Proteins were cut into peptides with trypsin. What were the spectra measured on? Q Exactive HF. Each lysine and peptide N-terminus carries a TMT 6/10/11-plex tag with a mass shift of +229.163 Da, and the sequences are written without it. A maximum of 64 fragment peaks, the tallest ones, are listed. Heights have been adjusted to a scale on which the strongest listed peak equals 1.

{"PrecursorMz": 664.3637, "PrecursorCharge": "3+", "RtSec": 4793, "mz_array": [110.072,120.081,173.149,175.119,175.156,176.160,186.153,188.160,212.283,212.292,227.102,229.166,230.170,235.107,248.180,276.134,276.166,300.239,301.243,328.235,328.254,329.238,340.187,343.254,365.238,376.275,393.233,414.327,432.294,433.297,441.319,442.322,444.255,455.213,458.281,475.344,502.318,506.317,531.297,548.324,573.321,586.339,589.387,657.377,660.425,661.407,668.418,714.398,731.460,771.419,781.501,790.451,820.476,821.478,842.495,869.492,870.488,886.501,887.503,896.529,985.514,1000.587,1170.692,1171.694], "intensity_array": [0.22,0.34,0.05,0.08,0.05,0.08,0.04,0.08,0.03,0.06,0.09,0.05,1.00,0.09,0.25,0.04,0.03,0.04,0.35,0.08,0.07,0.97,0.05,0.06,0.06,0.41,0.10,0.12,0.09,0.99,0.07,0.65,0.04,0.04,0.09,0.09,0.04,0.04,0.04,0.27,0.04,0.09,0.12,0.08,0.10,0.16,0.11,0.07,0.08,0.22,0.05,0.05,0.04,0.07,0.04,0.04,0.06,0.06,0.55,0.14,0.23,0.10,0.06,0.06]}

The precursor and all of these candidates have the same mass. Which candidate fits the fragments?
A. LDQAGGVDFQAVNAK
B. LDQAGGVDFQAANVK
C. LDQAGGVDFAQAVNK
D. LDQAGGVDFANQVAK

B: LDQAGGVDFQAANVK.

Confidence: 99%
Assignments: F immonium (120.08); whole tag (230.17); b1 (343.25); y1 (376.28); b2 (458.28); y2 (475.34); b3 (586.34); y3 (589.39); b4 (657.38); y4 (660.43); b5 (714.40); y5 (731.46); b6 (771.42); y6-NH3 (842.50); b7 (870.49); b8 (985.51)